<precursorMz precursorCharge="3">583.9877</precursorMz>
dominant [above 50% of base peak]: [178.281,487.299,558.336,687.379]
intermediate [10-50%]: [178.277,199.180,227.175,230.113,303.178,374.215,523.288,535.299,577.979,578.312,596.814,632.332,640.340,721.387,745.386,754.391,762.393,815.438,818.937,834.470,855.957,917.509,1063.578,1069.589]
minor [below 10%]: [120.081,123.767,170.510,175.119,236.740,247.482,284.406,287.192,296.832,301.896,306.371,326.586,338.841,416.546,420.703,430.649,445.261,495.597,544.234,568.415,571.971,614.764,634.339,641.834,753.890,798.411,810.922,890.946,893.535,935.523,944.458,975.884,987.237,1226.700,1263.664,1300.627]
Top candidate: LLELHDLTQEALAQR - confident
Modifications: none
Formula: C76H128N22O25
Calculated monoisotopic mass: 1748.9421 Da
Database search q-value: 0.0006
Protein match: Nucleoid occlusion protein (noc, P37524)
Protein positions: 139-153
Taxon: Bacillus subtilis
Explained peaks:
y1 175.119
a2 199.180
b2 227.175
int TQ 230.113
y2 303.178
y3 374.215
y4 487.299
b9-H2O^2 523.288
y5 558.336
precursor-H2O^3 577.979
precursor-NH3^3 578.312
b10^2 596.814
b11^2 632.332
y6 687.379
b6 721.387
y13^2 762.393
y7-NH3 798.411
y7 815.438
y14^2 818.937
b7 834.470
b8-H2O 917.509
b8 935.523
b9 1063.578
b11 1263.664

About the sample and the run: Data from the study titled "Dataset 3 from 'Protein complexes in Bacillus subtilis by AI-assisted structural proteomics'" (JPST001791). Sample origin: Bacillus subtilis subsp. subtilis str. 168. Recorded for this sample: strain: 168; material: cells, soluble proteome; treatment: in-cell crosslinking with DSSO; extract: crosslinked peptides enriched by cation exchange and size exclusion chromatography. For digestion, trypsin was used. Acquisition instrument: Orbitrap Fusion Lumos.